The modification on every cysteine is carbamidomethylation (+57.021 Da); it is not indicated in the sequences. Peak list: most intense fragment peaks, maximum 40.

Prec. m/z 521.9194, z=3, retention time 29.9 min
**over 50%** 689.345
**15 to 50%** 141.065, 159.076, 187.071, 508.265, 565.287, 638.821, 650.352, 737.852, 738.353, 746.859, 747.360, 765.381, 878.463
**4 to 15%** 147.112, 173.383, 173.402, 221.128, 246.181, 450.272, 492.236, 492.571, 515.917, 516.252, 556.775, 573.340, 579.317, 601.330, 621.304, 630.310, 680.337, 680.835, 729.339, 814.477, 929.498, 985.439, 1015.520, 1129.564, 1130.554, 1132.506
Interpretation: ADTFNHLDAEGFVK
Probability correct: 0.99
Modified residues: none | Theoretical neutral mass: 1562.7365 Da | Precursor mass error: -0.1 ppm | Explained intensity: 83% | Bonds covered: 12 of 13 | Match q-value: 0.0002 | Protein's organism: Ferrimicrobium acidiphilum | Stretches of unproven order: G11-F12
Assigned peaks: y1+ = 147.11, y2+ = 246.18, y4+ = 450.27, y5+ = 579.32, y6+ = 650.35, y7+ = 765.38, y8+ = 878.46, y9+ = 1015.52, y9++ = 508.27, y10+ = 1129.56, y10++ = 565.29, y11++ = 638.82, y12++ = 689.35, y13++ = 746.86, b2+ = 187.07, b9+ = 985.44, y10-NH3++ = 556.78, y11-NH3++ = 630.31, y12-H2O++ = 680.34, y12-NH3++ = 680.84, y13-H2O++ = 737.85, a2+ = 159.08, p-H2O+++ = 515.92, p-H2O+++ 13C = 516.25, y13-H2O++ 13C = 738.35, y13++ 13C = 747.36

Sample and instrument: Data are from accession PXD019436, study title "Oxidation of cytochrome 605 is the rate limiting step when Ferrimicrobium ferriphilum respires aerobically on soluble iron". The sample was obtained from Ferrimicrobium acidiphilum DSM 19497. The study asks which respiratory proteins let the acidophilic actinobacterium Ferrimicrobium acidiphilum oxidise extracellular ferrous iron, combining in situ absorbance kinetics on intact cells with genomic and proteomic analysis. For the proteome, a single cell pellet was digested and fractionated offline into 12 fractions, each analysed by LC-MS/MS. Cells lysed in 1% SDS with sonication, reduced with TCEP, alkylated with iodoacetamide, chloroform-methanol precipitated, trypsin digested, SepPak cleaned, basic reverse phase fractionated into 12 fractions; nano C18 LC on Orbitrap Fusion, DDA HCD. Sample details: run type: fraction series; strain: DSM 19497; material: cells; fraction: basic reverse phase fraction 07. Proteins were cut into peptides with trypsin. Mass spectrometer Orbitrap Fusion, fragmentation HCD.